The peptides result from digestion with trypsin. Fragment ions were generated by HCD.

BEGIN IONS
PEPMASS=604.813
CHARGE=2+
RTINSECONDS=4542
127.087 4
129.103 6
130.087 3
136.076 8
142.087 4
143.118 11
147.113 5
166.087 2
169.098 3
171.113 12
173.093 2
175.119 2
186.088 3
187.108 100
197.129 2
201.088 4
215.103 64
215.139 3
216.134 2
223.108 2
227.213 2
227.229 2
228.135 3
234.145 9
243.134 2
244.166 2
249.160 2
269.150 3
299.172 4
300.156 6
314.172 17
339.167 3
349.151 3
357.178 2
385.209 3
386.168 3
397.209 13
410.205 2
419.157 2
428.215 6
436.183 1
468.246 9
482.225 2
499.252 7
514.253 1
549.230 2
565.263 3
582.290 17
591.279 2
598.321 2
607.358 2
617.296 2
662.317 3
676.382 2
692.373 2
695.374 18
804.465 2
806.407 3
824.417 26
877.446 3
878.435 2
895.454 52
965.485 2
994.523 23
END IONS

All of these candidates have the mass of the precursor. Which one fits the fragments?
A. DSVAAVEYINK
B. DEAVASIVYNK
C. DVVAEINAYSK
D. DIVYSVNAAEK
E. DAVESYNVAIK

Candidate C.

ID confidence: 0.99
Assignments:
129.103,y1-H2O
130.087,y1-NH3
136.076,Imm-Y
143.118,internal VA-CO
147.113,y1
171.113,internal VA
173.093,internal AE-CO
186.088,internal NA
187.108,a2
201.088,internal AE
215.103,b2
215.139,internal EI-CO
216.134,y2-H2O
228.135,internal IN
234.145,y2
243.134,internal EI
299.172,internal INA
300.156,internal VAE
314.172,b3
339.167,internal EIN-H2O
349.151,internal NAY
357.178,internal EIN
385.209,b4
397.209,y3
428.215,internal AEIN
436.183,internal NAYS
468.246,y4
514.253,b5
565.263,y5-NH3
582.290,y5
695.374,y6
806.407,y7-H2O
824.417,y7
877.446,y8-H2O
878.435,y8-NH3
895.454,y8
994.523,y9